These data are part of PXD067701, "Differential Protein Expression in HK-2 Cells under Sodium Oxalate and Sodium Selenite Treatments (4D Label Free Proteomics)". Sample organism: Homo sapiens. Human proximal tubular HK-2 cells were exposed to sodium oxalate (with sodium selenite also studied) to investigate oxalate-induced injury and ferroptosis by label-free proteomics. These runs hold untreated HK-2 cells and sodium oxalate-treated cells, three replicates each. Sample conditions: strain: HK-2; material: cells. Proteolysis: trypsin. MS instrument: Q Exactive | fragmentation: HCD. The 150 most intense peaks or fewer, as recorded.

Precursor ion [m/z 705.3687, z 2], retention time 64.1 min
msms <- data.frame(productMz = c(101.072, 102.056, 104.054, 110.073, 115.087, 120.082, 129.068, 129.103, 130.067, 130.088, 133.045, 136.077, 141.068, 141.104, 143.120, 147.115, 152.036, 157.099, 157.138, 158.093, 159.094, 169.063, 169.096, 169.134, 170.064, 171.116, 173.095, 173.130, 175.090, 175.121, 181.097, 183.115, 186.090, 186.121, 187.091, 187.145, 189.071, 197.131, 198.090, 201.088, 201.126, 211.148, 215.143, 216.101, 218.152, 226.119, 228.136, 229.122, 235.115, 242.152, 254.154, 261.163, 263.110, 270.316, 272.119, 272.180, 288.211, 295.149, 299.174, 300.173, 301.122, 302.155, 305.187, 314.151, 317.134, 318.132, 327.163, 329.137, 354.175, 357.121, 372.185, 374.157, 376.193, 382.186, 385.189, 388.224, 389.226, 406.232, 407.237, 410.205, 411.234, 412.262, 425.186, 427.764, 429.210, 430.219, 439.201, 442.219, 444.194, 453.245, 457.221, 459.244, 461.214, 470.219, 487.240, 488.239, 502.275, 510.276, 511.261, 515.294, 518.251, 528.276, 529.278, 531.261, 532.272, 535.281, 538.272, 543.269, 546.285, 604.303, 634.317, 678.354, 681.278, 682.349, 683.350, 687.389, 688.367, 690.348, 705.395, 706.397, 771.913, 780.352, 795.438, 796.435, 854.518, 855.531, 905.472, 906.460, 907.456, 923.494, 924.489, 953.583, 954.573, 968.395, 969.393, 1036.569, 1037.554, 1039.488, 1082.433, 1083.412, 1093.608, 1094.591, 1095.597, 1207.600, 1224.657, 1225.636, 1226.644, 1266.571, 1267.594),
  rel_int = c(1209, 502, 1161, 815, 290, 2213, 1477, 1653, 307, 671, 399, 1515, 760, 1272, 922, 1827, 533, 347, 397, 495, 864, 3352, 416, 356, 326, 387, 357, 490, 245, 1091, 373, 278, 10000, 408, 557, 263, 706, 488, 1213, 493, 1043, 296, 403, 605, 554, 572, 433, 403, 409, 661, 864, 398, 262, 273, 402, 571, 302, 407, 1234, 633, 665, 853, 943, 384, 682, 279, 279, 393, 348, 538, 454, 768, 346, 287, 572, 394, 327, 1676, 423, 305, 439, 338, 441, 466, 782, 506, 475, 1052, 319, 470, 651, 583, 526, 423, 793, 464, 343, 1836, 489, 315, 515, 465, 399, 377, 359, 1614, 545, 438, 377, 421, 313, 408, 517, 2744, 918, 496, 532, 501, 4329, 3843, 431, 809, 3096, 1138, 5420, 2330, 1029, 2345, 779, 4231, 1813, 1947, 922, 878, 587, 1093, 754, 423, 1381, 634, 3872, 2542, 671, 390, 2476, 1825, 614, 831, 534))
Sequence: GQMGIQLFETSAK
P(correct): 99%
Lower-ranked matches: -
Mods: none; Theoretical neutral mass: 1408.7021 Da; Precursor mass error: +14.7 ppm; Matched intensity: 50%; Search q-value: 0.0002; Source protein: Ras-related protein Rab-35 (RAB35, Q15286); Protein positions: 140-152; Species: Homo sapiens; Specificity: one end was not made by the enzyme
Matched peaks:
- y1, 147.115
- y2, 218.152
- y3, 305.187
- y4, 406.232
- y5, 535.281
- y6, 682.349
- y7, 795.438
- y8, 923.494
- y9, 1036.569
- y10, 1093.608
- y11, 1224.657
- b2, 186.090
- b3, 317.134
- b4, 374.157
- b5, 487.240
- y1-H2O, 129.103
- y1-NH3, 130.088
- y2-NH3, 201.126
- y4-H2O, 388.224
- y5-NH3, 518.251
- y8-H2O, 905.472
- y8-NH3, 906.460
- y8-H2O^2+, 453.245
- y9-NH3^2+, 510.276
- y11-NH3, 1207.600
- y11-NH3^2+, 604.303
- b2-NH3, 169.063
- b4-NH3, 357.121
- b5-NH3, 470.219
- a2, 158.093
- a5, 459.244
- internal GI-CO, 143.120
- internal GI, 171.116
- internal MG, 189.071
- internal IQ, 242.152
- internal LF, 261.163
- internal GIQ, 299.174
- internal MGI, 302.155
- internal ETS, 318.132
- internal QLF, 389.226
- internal GIQL, 412.262
- internal QMGI, 430.219
- immonium Q, 101.072
- immonium E, 102.056
- immonium M, 104.054
- immonium F, 120.082
- b2 iso1, 187.091
- y4 iso1, 407.237
- b5 iso1, 488.239
- y6 iso1, 683.350
- y7 iso1, 796.435
- y8-NH3 iso1, 907.456
- y8 iso1, 924.489